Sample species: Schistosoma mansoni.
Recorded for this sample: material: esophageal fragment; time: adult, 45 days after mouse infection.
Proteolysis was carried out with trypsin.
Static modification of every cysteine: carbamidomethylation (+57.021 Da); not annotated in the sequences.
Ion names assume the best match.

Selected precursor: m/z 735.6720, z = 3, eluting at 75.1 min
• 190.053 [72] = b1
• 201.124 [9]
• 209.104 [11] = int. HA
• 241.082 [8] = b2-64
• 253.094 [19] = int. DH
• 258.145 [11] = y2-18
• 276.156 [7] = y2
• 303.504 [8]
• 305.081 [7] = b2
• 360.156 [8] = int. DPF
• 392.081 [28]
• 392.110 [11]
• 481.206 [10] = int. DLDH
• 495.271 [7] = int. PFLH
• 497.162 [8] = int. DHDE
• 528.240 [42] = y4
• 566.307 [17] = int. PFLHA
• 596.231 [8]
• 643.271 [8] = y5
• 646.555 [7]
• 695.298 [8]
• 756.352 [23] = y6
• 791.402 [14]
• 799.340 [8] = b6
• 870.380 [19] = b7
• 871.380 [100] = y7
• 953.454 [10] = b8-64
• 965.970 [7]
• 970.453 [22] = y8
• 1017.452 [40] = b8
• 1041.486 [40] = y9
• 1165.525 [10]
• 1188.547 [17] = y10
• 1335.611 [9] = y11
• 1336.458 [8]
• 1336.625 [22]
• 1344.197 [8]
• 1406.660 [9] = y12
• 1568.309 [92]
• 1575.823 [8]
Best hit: [+42.0106]-M[+15.9949]DPFLHAFFAVDLDHDEK
Confidence: confident
Next best: -
PTMs: acetylation on the N-terminus and oxidation on M1
Formula: C101H141N23O31S
Calculated mass: 2203.9885 Da
Precursor mass error: +2.6 ppm
Intensity explained: 68%
Bond coverage: 12 of 17
Residues the ladder does not order: P3-H6, H15-D16, E17-K18